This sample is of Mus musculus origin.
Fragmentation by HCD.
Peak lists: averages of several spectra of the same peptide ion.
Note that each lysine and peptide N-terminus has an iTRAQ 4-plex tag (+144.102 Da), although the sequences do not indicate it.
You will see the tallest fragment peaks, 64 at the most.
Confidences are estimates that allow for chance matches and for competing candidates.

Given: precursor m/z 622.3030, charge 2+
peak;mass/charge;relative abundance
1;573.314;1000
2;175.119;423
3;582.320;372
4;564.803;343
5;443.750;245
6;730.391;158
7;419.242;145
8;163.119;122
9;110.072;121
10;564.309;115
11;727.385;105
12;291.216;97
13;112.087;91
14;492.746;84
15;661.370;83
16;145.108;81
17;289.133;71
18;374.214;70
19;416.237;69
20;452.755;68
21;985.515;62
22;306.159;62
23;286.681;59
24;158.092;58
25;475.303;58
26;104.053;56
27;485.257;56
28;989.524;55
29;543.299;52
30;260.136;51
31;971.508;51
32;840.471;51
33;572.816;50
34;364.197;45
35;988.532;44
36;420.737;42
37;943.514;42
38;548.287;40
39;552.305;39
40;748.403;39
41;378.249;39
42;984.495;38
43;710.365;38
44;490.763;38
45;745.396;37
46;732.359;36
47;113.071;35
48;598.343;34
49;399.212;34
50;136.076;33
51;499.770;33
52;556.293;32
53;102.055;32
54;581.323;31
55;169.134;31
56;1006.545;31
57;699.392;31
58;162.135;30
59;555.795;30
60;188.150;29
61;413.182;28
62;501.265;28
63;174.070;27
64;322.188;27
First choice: DRS[+79.9663]LEIMR (prob. 99%)
Modifications: phosphorylation on S3
Monoisotopic mass: 1242.5914 Da
Intensity explained: 57%
Source protein: Secreted phosphoprotein 24 (Spp2, Q8K1I3)
Order taken from the database: none
Fragment ions:
ion	m/z
y1	175.119
y2	306.159
y3	419.242
y4	548.287
y5	661.370
y7++	492.746
b1	260.136
b2	416.237
b5++	413.182
y1-NH3	158.092
y2-NH3	289.133
y5-H2O++	322.188
y6-H3PO4	730.391
y7-H3PO4++	443.750
b2-NH3	399.212
b3-H3PO4	485.257
b4-H3PO4	598.343
b5-H3PO4	727.385
b5-H3PO4++	364.197
b6-H3PO4	840.471
b6-H3PO4++	420.737
b7-H3PO4	971.508
precursor-H3PO4++	573.314
imm(E)	102.055
imm(M)	104.053
imm(R-NH3)	112.087
intact tag	145.108